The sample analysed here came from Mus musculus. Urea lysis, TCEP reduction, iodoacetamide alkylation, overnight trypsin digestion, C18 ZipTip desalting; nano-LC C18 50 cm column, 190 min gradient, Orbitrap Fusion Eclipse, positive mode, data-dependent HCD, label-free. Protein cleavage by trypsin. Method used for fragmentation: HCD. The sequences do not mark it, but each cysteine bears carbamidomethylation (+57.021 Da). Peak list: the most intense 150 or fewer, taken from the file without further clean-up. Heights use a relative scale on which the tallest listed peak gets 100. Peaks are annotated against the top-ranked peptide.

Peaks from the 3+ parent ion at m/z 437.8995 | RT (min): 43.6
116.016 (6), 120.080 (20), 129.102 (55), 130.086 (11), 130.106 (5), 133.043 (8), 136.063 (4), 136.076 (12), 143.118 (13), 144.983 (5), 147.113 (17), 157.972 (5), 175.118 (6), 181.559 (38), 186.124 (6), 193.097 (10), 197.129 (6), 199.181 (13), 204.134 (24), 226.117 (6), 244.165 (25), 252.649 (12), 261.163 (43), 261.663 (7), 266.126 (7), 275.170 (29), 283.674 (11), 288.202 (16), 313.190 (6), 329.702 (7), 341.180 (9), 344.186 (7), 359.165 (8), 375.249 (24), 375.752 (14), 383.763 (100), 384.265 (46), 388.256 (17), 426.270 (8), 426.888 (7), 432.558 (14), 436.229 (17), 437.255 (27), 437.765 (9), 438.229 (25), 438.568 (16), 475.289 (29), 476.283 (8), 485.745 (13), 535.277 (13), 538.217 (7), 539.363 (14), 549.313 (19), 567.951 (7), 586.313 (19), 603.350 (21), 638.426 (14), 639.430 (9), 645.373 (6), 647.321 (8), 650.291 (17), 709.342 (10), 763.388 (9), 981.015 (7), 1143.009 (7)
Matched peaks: 147.113 y1 +K, 204.134 y2 +G, 275.170 y3 +A, 388.256 y4 +L, 475.289 y5 +S, 603.350 y6 +Q, 436.229 b4, 549.313 b5 +L, 709.342 b6 +C, 129.102 y1-H2O, 130.086 y1-NH3, 186.124 y2-H2O, 586.313 y6-NH3, 143.118 a2, 133.043 C(cam) immonium, 130.106 y1-H2O M+1
Peptide candidates:
* AVHQLCQSLAGK	confident
PTMs: only the fixed ones
Formula: C55H94N18O17S
Calculated monoisotopic mass: 1310.6765 Da
Precursor error: +0.1 ppm
Explained intensity: 29%
Bond coverage: 8 of 11
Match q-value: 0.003
Protein match: Dihydropteridine reductase (Qdpr, Q8BVI4)
Position in protein: 153-164
Protein's organism: Mus musculus
Observed mass: 1310.677 Da
Order not fixed by the main ion series: A1-Q4